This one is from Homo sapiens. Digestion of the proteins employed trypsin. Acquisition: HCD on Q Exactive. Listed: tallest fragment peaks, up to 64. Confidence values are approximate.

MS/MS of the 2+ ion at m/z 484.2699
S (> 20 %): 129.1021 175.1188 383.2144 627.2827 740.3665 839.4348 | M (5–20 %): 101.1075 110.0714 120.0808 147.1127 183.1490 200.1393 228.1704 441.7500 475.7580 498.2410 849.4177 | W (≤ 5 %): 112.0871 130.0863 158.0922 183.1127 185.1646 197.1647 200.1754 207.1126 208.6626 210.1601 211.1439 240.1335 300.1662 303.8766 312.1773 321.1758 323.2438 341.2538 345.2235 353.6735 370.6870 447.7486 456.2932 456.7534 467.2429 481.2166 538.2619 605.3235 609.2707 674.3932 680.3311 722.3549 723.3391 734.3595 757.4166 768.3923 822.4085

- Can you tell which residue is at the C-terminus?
  The residue is arginine (R).

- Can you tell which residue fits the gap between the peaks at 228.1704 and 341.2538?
  For a gap of 113.0834, the match is leucine or isoleucine (L/I), with residue mass 113.0841.

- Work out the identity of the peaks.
    175.1188 y1 +R
  312.1773 y2 +H
  383.2144 y3 +A
  498.2410 y4 +D
  627.2827 y5 +E
  740.3665 y6 +L
  370.6870 y6^2+
  839.4348 y7 +V
  228.1704 b2 +KV
  341.2538 b3 +L
  158.0922 y1-17
  481.2166 y4-17
  609.2707 y5-18
  722.3549 y6-18
  723.3391 y6-17
  822.4085 y7-17
  210.1601 b2-18
  211.1439 b2-17
  323.2438 b3-18
  101.1075 a1
  200.1754 a2
  475.7580 precursor-17^2+
  110.0714 Imm-H
  112.0871 Imm-R-17

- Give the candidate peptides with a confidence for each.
  KVLEDAHR [99%]